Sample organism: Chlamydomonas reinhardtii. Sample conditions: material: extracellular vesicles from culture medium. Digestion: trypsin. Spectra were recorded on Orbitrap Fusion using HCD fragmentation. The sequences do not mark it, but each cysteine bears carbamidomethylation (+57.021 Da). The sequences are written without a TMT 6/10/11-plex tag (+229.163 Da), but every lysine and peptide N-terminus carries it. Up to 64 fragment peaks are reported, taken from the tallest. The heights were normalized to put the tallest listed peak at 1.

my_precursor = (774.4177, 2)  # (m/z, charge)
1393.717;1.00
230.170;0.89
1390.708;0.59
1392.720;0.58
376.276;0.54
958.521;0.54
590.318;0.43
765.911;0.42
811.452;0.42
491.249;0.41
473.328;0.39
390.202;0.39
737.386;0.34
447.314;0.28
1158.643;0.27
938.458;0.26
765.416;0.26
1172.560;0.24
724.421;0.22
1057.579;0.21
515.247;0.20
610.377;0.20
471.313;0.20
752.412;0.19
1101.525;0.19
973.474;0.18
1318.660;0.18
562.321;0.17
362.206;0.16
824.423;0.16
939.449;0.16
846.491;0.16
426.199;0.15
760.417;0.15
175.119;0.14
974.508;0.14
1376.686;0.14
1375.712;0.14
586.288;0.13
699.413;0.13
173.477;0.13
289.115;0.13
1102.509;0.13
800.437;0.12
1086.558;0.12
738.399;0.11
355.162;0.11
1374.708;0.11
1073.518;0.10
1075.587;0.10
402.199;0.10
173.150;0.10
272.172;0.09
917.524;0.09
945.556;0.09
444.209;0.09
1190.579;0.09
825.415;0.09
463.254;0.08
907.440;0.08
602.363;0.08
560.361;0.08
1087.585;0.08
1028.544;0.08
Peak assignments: [(376.276, "y1 +K"), (447.314, "y2 +A"), (610.377, "y3 +Y"), (724.421, "y4 +N"), (811.452, "y5 +S"), (958.521, "y6 +F"), (1158.643, "y8 +TV"), (390.202, "b1 +C"), (491.249, "b2 +T"), (590.318, "b3 +V"), (737.386, "b4 +F"), (824.423, "b5 +S"), (938.458, "b6 +N"), (1101.525, "b7 +Y"), (1172.560, "b8 +A"), (362.206, "a1"), (463.254, "a2"), (562.321, "a3"), (765.416, "parent-H2O²⁺"), (765.911, "parent-NH3²⁺"), (230.170, "intact tag")]
Peptide call: CTVFSNYAK
Chance of being right: 99%
Modified residues: only the fixed ones; Chemical formula: C64[13C]8H112N14[15N]2O19S; Calculated monoisotopic mass: 1546.8219 Da; Mass error: -0.7 ppm; Intensity explained: 48%; Cleavages seen: 8 of 8; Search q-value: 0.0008; Precursor neutral mass: 1546.821 Da; Order not fixed by the main ion series: none